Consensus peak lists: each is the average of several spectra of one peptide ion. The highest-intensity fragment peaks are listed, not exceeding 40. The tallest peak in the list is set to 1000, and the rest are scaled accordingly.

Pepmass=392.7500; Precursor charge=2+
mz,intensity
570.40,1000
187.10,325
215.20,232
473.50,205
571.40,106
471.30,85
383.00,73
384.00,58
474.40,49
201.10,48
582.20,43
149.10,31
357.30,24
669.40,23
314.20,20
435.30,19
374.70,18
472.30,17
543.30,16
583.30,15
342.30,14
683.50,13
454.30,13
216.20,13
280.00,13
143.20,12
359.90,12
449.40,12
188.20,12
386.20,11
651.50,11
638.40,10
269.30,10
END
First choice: TLVNPLK - 0.99
Modifications: none; Formula: C36H65N9O10; From protein: Long-chain-fatty-acid--CoA ligase 1 (lcf1, O60135); Protein's organism: Schizosaccharomyces pombe
Fragment annotation: 570.40 -> y_5 | 187.10 -> a_2 | 215.20 -> b_2 | 571.40 -> y_5 iso1 | 471.30 -> y_4 | 357.30 -> y_3 | 472.30 -> y_4 iso1

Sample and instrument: In terms of species, the sample is from Schizosaccharomyces pombe. Ion dissociation was performed by CID. Expect fragment mass errors of up to 0.5 m/z.